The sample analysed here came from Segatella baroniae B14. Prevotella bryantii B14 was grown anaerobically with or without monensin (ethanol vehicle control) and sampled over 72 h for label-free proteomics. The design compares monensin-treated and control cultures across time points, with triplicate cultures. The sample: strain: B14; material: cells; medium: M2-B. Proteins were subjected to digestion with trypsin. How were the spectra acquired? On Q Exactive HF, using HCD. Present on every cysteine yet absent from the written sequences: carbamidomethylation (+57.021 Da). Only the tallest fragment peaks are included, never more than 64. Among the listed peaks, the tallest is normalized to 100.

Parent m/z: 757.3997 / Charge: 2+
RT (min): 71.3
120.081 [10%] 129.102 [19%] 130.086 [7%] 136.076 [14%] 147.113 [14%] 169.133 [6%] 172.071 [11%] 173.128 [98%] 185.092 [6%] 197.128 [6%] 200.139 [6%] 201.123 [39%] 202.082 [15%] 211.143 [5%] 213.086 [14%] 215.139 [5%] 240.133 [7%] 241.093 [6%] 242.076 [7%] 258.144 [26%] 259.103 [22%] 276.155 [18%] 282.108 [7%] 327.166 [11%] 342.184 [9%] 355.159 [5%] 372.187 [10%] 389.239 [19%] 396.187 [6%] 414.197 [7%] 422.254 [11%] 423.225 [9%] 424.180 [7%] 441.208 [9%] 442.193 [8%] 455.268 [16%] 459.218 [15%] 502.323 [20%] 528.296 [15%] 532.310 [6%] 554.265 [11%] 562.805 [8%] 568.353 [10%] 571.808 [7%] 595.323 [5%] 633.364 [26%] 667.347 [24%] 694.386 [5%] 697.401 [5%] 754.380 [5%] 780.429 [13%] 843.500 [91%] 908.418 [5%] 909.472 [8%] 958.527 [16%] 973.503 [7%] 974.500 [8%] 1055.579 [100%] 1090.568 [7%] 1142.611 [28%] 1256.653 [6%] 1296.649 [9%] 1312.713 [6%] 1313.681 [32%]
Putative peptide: SLGNSPDPIMLIEK
Posterior probability: 0.99
Mods: none; Molecular formula: C66H112N16O22S; Precursor error: -0.6 ppm; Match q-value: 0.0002; From protein: Valine--tRNA ligase (valS, D8DWE9); Organism: Segatella baroniae; Neutral mass: 1512.785 Da
Labelled peaks: y1-H2O at 129.102, y1-NH3 at 130.086, y1 at 147.113, internal GN at 172.071, a2 at 173.128, internal SP at 185.092, b2 at 201.123, internal NS at 202.082, internal PI at 211.143, internal PD at 213.086, b3-H2O at 240.133, internal GNS-H2O at 241.093, b3 at 258.144, internal GNS at 259.103, y2 at 276.155, internal PIM at 342.184, b4-NH3 at 355.159, b4 at 372.187, y3 at 389.239, y7^2 at 422.254, internal PDPI at 423.225, b5-H2O at 441.208, b5-NH3 at 442.193, internal PIML at 455.268, b5 at 459.218, y4 at 502.323, y9^2 at 528.296, internal PDPIM at 554.265, y10-H2O^2 at 562.805, internal PIMLI at 568.353, y10^2 at 571.808, y5 at 633.364, internal PDPIML at 667.347, y7 at 843.500, y8 at 958.527, y9 at 1055.579, y10 at 1142.611, y11 at 1256.653, y12-NH3 at 1296.649, y12 at 1313.681